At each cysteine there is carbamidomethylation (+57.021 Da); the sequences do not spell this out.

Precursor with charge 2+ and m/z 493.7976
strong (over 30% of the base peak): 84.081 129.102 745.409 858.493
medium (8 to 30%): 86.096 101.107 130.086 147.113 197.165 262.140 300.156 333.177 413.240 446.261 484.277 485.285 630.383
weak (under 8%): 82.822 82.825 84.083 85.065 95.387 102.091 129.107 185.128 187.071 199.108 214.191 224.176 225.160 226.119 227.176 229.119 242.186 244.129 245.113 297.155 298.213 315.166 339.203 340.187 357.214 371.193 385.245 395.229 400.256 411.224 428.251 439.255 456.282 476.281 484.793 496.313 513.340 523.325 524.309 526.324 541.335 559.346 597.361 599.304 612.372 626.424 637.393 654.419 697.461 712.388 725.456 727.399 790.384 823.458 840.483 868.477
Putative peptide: KIDALLADK (confidence 0.99)
Formula: C44H79N11O14
Explained intensity: 89%
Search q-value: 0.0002
Protein's organism: Prevotella intermedia
Order not shown by the fragments: none
Matched peaks: 147.11 = y1, 262.14 = y2, 333.18 = y3, 446.26 = y4, 559.35 = y5, 630.38 = y6, 745.41 = y7, 858.49 = y8, 242.19 = b2, 357.21 = b3, 428.25 = b4, 541.34 = b5, 654.42 = b6, 725.46 = b7, 840.48 = b8, 129.10 = y1-H2O, 130.09 = y1-NH3, 244.13 = y2-H2O, 245.11 = y2-NH3, 315.17 = y3-H2O, 612.37 = y6-H2O, 727.40 = y7-H2O, 224.18 = b2-H2O, 225.16 = b2-NH3, 339.20 = b3-H2O, 340.19 = b3-NH3, 411.22 = b4-NH3, 523.33 = b5-H2O, 524.31 = b5-NH3, 637.39 = b6-NH3, 823.46 = b8-NH3, 101.11 = a1, 214.19 = a2, 400.26 = a4, 513.34 = a5, 626.42 = a6, 697.46 = a7, 484.79 = precursor-H2O 2+, 485.29 = precursor-NH3 2+, 185.13 = int. AL, 187.07 = int. DA, 227.18 = int. LL, 229.12 = int. ID, 298.21 = int. ALL, 300.16 = int. IDA, 413.24 = int. IDAL, 84.08 = immonium K-NH3, 86.10 = immonium L/I

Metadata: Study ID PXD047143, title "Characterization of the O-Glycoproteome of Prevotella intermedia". Material from Prevotella intermedia ATCC 25611 = DSM 20706 was analysed. The sample: strain: ATCC 25611. Enzyme used for proteolysis: trypsin. Setup: Orbitrap Fusion Lumos, HCD.